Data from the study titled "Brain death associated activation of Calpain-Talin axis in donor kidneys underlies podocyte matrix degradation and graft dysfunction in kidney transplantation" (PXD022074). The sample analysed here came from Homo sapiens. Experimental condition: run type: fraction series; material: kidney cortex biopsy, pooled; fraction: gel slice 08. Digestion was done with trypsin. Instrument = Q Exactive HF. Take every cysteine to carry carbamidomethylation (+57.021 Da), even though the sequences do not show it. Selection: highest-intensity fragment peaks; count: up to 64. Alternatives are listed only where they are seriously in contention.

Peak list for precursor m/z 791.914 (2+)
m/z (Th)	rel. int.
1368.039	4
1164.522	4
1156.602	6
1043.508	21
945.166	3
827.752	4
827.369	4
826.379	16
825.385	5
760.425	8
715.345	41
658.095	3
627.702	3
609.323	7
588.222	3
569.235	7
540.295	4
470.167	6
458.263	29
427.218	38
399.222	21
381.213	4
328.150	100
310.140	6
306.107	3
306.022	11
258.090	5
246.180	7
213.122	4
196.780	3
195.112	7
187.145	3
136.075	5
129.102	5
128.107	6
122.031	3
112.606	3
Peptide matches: {"[+42.0106]-LGDVISIQPCPDVK": "high"}
Modified residues: acetylation on the N-terminus
Formula: C69H115N17O23S
Backbone bonds with an ion: 7 of 13
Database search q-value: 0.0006
Order taken from the database: L1-G2, S6-Q8, P9-C10, P11-D12, V13-K14
Fragment assignments:
- b3, 328.15
- y6, 715.35
- b4, 427.22
- y4, 458.26
- y9, 1043.51
- a4, 399.22
- y7-NH3, 826.38
- y2, 246.18
- b2-H2O, 195.11
- internal PCPDV, 569.24
- b6-H2O, 609.32
- b3-H2O, 310.14
- y10, 1156.60
- internal PCPD, 470.17
- a1, 128.11
- internal PC, 258.09
- y1-H2O, 129.10
- y7-H2O, 825.39
- b5, 540.30
- b2, 213.12